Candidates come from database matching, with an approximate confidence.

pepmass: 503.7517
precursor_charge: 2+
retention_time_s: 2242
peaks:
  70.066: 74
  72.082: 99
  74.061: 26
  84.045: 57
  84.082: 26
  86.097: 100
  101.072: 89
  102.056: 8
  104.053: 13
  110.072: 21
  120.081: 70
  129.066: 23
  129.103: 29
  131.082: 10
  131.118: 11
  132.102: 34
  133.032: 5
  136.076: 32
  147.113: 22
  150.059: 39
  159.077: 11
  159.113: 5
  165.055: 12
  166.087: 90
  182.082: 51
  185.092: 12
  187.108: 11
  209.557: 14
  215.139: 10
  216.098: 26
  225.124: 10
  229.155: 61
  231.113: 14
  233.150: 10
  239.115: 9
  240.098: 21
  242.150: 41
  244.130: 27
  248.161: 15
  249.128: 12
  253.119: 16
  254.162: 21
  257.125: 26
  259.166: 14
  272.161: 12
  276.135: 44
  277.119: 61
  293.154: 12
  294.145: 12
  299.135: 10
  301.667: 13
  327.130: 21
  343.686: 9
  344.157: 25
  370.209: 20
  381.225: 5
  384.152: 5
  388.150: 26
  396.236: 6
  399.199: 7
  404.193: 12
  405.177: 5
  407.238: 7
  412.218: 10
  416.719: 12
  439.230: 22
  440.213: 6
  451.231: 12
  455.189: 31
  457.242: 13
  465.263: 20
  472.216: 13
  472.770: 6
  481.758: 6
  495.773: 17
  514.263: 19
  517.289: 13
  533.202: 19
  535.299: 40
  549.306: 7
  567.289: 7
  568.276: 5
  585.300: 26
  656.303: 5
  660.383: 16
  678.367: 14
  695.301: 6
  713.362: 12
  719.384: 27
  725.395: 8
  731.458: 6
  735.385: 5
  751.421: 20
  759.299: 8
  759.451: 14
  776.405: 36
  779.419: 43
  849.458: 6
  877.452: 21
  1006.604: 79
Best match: LQQSGAQQF (99%)
Molecular formula: C43H67N13O15; Monoisotopic mass: 1005.4880 Da; Precursor mass error: +0.9 ppm; Intensity explained: 35%; Cleavages seen: 7 of 8; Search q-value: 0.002; Protein match: UAP56-interacting factor (FYTTD1, Q96QD9); Protein's organism: Homo sapiens; Observed mass: 1005.489 Da; Order not fixed by the main ion series: L1-Q2
Annotation: immonium Q-NH3 84.045 | immonium L/I 86.097 | immonium Q 101.072 | immonium F 120.081 | y_1 166.087 | SGA internal 216.098 | b_2-NH3 225.124 | b_2 242.150 | GAQ internal 257.125 | y_2-H2O 276.135 | y_2-NH3 277.119 | y_2 294.145 | QQS internal 344.157 | b_3 370.209 | y_3-H2O 404.193 | y_3-NH3 405.177 | b_4-H2O 439.230 | b_4-NH3 440.213 | b_4 457.242 | b_5 514.263 | b_6-H2O 567.289 | b_6-NH3 568.276 | b_6 585.300 | b_7 713.362

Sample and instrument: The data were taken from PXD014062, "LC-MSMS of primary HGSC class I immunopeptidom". Species of origin: Homo sapiens. Sample conditions: material: ovarian tumor tissue; clinical group: high-grade serous ovarian carcinoma; extract: MHC class I immunoprecipitated peptides (W6/32). Which protease was used? None; the peptides were measured undigested. Measurements were performed with Q Exactive HF as the instrument.